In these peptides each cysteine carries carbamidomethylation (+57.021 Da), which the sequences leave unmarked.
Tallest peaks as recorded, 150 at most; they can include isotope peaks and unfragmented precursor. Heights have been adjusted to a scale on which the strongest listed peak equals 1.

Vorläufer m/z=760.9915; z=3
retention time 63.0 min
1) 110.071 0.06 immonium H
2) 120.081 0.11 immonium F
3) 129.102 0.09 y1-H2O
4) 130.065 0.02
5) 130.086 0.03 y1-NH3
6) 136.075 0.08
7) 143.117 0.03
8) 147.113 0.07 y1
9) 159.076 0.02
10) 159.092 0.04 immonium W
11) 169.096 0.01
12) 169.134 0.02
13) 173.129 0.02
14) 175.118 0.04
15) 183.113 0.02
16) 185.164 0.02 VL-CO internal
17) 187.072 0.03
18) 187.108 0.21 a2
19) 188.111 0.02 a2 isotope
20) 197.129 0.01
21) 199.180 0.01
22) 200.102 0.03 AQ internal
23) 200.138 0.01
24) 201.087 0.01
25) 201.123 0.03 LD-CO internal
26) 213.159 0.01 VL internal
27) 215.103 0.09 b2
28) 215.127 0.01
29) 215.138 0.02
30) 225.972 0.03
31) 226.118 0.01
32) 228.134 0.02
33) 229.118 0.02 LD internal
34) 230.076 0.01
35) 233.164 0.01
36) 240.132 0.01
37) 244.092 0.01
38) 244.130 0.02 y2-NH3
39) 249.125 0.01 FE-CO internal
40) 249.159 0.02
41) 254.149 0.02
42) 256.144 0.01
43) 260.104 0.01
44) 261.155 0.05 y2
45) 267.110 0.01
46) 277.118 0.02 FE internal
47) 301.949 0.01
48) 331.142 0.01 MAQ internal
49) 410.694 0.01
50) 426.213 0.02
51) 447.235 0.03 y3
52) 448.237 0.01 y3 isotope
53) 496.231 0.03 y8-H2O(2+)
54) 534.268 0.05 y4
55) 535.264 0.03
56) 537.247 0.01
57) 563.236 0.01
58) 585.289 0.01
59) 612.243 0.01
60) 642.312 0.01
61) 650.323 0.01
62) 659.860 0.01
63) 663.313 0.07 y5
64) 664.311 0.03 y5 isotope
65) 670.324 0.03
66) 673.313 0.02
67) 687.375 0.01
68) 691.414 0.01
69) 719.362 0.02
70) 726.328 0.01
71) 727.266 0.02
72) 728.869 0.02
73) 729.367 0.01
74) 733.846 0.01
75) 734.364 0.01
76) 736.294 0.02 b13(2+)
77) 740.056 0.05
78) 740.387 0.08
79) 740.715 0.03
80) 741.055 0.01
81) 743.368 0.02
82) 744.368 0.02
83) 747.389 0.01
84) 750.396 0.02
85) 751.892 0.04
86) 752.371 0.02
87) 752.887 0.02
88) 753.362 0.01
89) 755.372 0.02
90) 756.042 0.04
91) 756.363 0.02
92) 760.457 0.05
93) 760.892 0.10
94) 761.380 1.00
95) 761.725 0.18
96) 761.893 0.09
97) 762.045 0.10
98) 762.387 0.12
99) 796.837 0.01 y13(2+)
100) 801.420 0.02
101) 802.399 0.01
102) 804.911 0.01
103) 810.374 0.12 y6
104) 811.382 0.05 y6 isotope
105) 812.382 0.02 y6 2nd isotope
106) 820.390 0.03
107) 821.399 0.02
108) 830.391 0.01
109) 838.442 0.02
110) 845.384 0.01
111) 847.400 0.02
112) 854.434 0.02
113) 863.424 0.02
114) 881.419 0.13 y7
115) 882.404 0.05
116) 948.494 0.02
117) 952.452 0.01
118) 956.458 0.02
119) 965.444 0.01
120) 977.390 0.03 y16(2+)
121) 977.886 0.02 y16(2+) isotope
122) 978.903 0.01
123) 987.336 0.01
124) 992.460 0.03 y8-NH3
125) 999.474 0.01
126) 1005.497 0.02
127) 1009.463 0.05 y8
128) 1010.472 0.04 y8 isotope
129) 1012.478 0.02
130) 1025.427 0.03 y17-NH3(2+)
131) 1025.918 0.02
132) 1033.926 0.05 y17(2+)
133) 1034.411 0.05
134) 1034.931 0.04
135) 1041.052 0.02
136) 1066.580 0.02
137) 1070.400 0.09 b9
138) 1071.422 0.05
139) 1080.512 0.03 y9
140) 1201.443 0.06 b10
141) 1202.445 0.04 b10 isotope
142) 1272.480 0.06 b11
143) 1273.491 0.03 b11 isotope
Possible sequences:
1. DVLDMDHDEMAQAFESWNK (0.99)
Elemental formula: C97H141N25O35S2 | Bond coverage: 13 of 18 | Protein: 6-phosphogluconate dehydrogenase, decarboxylating (F2P81_011705, A0A6A4SQW3) | Organism: Scophthalmus maximus | Neutral mass: 2279.953 Da

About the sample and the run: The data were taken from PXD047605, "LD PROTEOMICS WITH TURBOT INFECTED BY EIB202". Source species: Scophthalmus maximus. Sample details: material: liver lipid droplets; time: 48 hours post-injection; treatment: PBS injection (control). Proteolytic enzyme: trypsin. Acquisition: HCD on Q Exactive HF.